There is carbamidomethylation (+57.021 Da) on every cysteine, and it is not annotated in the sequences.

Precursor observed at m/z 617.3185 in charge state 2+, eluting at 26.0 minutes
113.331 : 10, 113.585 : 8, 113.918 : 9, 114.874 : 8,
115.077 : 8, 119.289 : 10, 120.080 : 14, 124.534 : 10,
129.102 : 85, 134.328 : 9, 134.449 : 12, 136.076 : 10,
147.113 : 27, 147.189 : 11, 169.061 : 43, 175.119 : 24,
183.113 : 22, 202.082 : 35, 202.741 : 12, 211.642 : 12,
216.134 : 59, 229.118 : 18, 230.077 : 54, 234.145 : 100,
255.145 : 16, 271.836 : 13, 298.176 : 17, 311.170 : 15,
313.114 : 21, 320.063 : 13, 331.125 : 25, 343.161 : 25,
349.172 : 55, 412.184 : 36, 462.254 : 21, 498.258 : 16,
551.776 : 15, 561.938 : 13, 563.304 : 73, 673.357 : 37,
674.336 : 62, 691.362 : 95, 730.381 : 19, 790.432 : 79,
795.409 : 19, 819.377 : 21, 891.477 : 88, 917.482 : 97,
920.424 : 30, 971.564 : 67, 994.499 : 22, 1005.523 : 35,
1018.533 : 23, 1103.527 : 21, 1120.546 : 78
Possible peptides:
1. LN(deam)NTVQTIDSK, probability 99%
Modifications: deamidation on N2
Formula: C51H88N14O21
Intensity explained: 62%
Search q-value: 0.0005
Source protein: Uncharacterized protein (Fjoh_0601, A5FMD1)
Protein's organism: Flavobacterium johnsoniae
Precursor neutral mass: 1232.622 Da
Order not shown by the fragments: none
Matched peaks: {"y1-H2O": 129.10, "y1": 147.11, "int. N(deam)N-CO": 202.08, "y2-H2O": 216.13, "b2": 229.12, "int. N(deam)N": 230.08, "y2": 234.15, "int. N(deam)NT-H2O": 313.11, "int. N(deam)NT": 331.13, "b3": 343.16, "y3": 349.17, "y4": 462.25, "y10-H2O++": 551.78, "y5": 563.30, "y6-H2O": 673.36, "y6-NH3": 674.34, "y6": 691.36, "y7": 790.43, "y8": 891.48, "y9": 1005.52, "y10-NH3": 1103.53, "y10": 1120.55}

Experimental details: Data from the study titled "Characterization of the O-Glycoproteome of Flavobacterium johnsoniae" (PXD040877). The sample was obtained from Flavobacterium johnsoniae UW101. The study characterises the O-glycoproteome of the gliding Bacteroidota bacterium Flavobacterium johnsoniae, identifying glycosylation sites and the major glycan structure. Cells were fractionated into membrane (cell envelope), soluble and culture fluid fractions. Each fraction was separated by SDS-PAGE into 12 bands and analysed. Sample details: strain: UW101; extract: SDS-PAGE gel bands, trypsin digest. Protein cleavage by trypsin. MS/MS acquired on Orbitrap Fusion Lumos.